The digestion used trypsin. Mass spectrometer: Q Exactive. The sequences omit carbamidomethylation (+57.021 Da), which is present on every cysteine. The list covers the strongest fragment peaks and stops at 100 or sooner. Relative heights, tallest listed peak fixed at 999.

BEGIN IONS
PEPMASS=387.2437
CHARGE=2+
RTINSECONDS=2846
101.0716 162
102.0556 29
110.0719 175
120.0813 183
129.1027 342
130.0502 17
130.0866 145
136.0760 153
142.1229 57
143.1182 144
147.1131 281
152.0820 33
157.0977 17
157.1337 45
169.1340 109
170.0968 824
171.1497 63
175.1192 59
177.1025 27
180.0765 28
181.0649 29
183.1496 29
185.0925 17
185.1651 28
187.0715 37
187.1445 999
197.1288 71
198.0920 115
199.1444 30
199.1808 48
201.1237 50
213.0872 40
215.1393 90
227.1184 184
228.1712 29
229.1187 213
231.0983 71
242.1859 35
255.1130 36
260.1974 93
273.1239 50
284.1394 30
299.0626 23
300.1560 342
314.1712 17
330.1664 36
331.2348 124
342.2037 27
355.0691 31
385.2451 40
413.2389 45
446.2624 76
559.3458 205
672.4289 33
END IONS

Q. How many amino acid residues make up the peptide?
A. 7 amino acid residues.

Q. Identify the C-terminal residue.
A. Lysine, i.e. K.

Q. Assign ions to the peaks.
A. 147.1131 is y1 | 260.1974 is y2 | 331.2348 is y3 | 446.2624 is y4 | 559.3458 is y5 | 672.4289 is y6 | 215.1393 is b2 | 129.1027 is y1-H2O | 130.0866 is y1-NH3 | 242.1859 is y2-H2O | 197.1288 is b2-H2O | 187.1445 is a2 | 300.1560 is LDA internal | 342.2037 is LLD internal | 413.2389 is LLDA internal

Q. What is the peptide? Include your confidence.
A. TLLDAIK
Match confidence: very likely